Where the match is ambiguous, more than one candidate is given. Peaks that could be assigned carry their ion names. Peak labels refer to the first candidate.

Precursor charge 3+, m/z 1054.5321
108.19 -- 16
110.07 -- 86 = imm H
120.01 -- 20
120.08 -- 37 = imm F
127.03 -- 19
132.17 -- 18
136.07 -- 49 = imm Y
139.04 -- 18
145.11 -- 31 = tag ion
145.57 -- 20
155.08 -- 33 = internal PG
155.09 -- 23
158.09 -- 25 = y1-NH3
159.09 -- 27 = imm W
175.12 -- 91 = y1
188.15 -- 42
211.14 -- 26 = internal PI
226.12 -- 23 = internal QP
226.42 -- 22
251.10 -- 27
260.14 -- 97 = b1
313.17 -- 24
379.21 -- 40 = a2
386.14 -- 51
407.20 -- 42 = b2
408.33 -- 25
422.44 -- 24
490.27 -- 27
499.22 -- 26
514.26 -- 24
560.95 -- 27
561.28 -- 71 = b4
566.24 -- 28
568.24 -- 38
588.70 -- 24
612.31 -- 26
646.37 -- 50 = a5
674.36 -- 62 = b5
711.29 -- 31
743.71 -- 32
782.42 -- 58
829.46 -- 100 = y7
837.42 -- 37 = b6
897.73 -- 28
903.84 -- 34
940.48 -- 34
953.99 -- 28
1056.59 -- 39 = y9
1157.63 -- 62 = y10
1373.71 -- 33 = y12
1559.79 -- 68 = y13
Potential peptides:
#1 (itraq4)-DFPGIYTTINAHQWSETVQPIMEALR	very likely
PTMs: an iTRAQ 4-plex tag on the N-terminus
Calculated mass: 3160.5774 Da
Explained intensity: 58%
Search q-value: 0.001
Protein match: COP9 signalosome complex subunit 8 (Cops8, Q8VBV7)
Taxon: Mus musculus

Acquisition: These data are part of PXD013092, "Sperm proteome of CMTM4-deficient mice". Origin (species): Mus musculus. Sample conditions: material: sperm; itraq mix: Cmtm4 knockout and wild type. Digestion protease: trypsin. Instrument | Q Exactive.